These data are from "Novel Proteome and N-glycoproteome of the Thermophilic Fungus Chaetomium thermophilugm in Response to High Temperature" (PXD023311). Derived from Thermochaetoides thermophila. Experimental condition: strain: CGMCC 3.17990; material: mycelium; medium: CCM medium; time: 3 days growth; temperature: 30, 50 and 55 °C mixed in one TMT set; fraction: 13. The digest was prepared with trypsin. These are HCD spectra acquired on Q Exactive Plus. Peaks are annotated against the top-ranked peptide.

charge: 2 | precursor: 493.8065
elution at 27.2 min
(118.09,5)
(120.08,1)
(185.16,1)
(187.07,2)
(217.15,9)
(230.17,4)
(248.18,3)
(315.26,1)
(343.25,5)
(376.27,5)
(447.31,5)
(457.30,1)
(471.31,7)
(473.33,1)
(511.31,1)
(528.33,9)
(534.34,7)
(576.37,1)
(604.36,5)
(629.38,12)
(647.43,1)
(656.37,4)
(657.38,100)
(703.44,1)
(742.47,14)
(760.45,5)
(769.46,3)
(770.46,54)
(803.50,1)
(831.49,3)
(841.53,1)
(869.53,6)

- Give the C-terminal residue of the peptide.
  V, that is, valine.

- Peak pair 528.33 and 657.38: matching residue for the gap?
  Difference 129.05, in line with glutamate (E) (residue mass 129.04).

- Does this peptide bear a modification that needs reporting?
  Yes, report a TMT 6/10/11-plex tag on the N-terminus.

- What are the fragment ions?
  657.38 b4; 770.46 b5; 742.47 a5; 629.38 a4; 217.15 y2; 528.33 b3; 471.31 b2; 869.53 b6; 118.09 y1; 343.25 b1; 230.17 cleaved tag; 187.07 internal-GE; 315.26 a1; 841.53 a6; 511.31 b3-NH3

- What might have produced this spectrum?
  [TMT6plex]-LQGEIVV, 0.99

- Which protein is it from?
  Beta-glucosidase cel3A (CTHT_0064940, G0SG40, Chaetomium thermophilum), residues 728 to 734.

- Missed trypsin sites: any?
  Zero.